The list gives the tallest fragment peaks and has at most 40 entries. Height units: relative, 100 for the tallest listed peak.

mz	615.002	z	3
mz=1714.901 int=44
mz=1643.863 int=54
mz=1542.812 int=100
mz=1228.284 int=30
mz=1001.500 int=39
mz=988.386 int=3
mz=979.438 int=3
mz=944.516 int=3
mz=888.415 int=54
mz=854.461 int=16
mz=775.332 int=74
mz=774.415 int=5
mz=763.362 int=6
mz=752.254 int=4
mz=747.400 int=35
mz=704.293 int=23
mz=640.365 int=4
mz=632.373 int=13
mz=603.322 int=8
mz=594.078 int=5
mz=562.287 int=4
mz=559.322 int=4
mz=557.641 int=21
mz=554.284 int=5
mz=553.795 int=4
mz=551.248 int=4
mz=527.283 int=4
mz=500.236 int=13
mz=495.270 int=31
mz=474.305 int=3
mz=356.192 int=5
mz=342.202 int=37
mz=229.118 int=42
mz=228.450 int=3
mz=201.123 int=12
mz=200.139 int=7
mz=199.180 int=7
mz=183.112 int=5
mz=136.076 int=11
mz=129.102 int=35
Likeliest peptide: KATPEIVDNKDGTVTVR - secure
Modified residues: none
Order taken from the database: P4-E5, V7-D8, N9-K10, G12-T13, V14-R17
Labelled peaks: 1542.812 (y14), 1643.863 (y15), 1714.901 (y16), 342.202 (EIV internal), 747.400 (y7), 495.270 (y9 2+), 854.461 (b8), 632.373 (y6), 201.123 (TV internal), 200.139 (b2), 554.284 (PEIVD internal), 183.112 (b2-NH3), 640.365 (b6), 527.283 (b5), 474.305 (y4)

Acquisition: Organism: Mus musculus. Recorded for this sample: material: CD4+ effector T cells; extract: Strep-Tactin affinity purification of PD-1 complexes. Proteins were digested with trypsin. For these measurements the instrument was Orbitrap Fusion Lumos. Note that fragments of known charge are reported as if singly charged.